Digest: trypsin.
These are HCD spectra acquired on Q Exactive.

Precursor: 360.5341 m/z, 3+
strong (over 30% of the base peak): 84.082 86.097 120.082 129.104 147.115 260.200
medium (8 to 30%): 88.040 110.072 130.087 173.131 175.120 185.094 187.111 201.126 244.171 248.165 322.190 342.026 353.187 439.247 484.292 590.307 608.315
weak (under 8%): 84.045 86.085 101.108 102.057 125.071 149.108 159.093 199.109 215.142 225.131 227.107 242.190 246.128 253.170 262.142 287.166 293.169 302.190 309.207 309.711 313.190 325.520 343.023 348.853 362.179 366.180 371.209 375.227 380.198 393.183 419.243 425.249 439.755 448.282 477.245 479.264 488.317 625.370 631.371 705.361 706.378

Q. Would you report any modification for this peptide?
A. No, none to report.

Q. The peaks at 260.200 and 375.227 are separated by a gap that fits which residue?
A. The separation is 115.027, consistent with aspartate (D) at residue mass 115.027.

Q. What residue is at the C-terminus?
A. Residue: lysine (K).

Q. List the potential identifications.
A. DPELHLDIK (secure)

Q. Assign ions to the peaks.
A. imm. E-H2O = 84.045, imm. K-NH3 = 84.082, imm. L/I = 86.097, a1+ = 88.040, imm. K = 101.108, imm. E = 102.057, imm. H = 110.072, y1-H2O+ = 129.104, y1-NH3+ = 130.087, y1+ = 147.115, a2+ = 185.094, internal-PE-CO = 199.109, internal-PE = 227.107, y2-H2O+ = 242.190, y2+ = 260.200, y5++ = 313.190, y8+++ = 322.190, b6++ = 353.187, internal-HLD = 366.180, y3+ = 375.227, internal-ELH = 380.198, y7-H2O++ = 425.249, internal-LHLD = 479.264, y4+ = 488.317, y5+ = 625.370, b6+ = 705.361